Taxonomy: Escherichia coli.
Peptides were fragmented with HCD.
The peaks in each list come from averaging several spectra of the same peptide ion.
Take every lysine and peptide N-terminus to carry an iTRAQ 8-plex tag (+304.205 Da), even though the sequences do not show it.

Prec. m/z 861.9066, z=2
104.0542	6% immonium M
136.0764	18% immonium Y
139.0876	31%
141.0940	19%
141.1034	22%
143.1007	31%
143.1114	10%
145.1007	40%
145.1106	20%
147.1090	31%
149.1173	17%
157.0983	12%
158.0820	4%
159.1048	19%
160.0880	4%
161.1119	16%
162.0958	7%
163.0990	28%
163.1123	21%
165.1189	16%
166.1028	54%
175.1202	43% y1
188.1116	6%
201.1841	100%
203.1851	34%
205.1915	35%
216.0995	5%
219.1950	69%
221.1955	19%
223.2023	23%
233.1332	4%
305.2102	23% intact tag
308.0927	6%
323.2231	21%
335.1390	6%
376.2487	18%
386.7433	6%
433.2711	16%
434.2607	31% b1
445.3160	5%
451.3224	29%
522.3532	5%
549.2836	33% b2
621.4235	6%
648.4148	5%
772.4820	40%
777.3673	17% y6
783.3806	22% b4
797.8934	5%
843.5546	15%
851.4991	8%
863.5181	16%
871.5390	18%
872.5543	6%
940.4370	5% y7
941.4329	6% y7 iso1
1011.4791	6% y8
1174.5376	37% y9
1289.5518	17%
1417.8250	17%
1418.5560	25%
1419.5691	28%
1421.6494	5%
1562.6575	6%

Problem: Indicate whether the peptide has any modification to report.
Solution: No modifications to list.

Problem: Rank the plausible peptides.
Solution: {"EDYAYSQQMQR": "high"}